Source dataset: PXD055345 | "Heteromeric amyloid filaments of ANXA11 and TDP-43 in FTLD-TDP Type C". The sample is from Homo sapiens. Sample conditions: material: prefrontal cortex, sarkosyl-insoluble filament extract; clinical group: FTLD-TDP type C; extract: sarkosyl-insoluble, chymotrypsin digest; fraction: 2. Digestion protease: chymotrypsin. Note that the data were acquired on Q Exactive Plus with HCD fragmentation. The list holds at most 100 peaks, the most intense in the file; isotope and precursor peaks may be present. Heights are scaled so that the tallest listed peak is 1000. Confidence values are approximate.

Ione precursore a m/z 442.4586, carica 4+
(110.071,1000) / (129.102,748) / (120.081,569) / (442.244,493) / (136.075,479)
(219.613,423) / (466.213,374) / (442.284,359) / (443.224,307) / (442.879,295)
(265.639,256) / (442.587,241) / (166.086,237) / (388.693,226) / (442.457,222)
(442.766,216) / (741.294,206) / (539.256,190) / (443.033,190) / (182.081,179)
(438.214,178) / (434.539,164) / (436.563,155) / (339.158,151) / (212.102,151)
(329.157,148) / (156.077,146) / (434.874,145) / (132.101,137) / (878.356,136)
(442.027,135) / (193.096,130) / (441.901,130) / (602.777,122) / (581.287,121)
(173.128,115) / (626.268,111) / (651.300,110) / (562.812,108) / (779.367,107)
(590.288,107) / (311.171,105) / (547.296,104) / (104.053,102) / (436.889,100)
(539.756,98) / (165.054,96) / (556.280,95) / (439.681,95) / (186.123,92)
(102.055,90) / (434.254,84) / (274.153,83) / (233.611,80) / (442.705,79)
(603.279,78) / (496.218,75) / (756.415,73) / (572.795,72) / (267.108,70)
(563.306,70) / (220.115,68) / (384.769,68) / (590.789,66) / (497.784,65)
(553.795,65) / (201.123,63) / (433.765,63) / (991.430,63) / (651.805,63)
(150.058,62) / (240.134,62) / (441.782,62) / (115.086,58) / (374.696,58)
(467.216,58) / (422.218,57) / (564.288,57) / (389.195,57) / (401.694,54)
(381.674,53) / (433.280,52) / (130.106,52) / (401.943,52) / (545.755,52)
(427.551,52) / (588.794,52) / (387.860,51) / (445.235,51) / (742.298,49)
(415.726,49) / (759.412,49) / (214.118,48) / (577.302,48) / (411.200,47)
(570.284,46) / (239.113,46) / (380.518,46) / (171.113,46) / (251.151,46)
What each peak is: 182.081 y1, 626.268 y4, 741.294 y5, 878.356 y6, 439.681 y6^2, 991.430 y7, 496.218 y7^2, 545.755 y8^2, 602.777 y9^2, 434.539 y10^3, 329.157 b3, 466.213 b4, 233.611 b4^2, 156.077 b4^3, 339.158 b6^2, 388.693 b7^2, 445.235 b8^2, 651.300 b11^2, 442.457 precursor^4, 311.171 internal PNV, 110.071 Imm-H, 136.075 Imm-Y, 389.195 b7^2+i, 434.874 y10^3+i, 442.705 precursor^4+i, 467.216 b4+i, 603.279 y9^2+i, 651.805 b11^2+i, 742.298 y5+i
Ranking:
1) RDGHPNVLHDC(+57.02)QRY (99%)
Modified residues: carbamidomethylation on C11
Precursor mass error: -0.8 ppm
Backbone bonds with an ion: 10 of 13
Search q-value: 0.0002
Protein's organism: Homo sapiens
Observed mass: 1765.805 Da
Order taken from the database: R1-G3, Q12-R13